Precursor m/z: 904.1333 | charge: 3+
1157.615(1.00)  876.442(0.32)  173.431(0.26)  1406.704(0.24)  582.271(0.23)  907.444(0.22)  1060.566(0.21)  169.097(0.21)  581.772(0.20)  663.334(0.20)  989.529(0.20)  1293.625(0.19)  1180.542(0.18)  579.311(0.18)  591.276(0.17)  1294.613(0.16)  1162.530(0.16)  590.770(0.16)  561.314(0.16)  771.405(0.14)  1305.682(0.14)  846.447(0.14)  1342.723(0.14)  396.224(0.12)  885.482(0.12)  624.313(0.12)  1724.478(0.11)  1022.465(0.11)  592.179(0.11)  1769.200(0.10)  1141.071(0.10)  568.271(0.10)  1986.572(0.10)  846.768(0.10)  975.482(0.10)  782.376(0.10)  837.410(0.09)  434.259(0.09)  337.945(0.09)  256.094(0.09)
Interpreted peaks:
  169.097 int. PA
  396.224 int. PAIN
  434.259 y4
  561.314 b4
  579.311 y11++
  581.772 b10-H2O++
  582.271 b10-H2O++ isotope
  590.770 b10++
  591.276 b10++ isotope
  663.334 y6
  876.442 y8
  989.529 y9
  1060.566 y10
  1157.615 y11
  1162.530 b10-H2O
  1180.542 b10
  1293.625 b11
  1406.704 b12
Peptide: RLYQM[Oxidation]QESGALLFPAINVNDSVTK
How sure: 0.90
Modifications: oxidation on M5
Calculated mass: 2709.3796 Da
Error: -0.6 ppm
Explained intensity: 61%
Backbone bonds with an ion: 10 of 23
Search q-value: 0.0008

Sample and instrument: Protease used: trypsin. Precursors were fragmented using HCD; instrument: Orbitrap Fusion.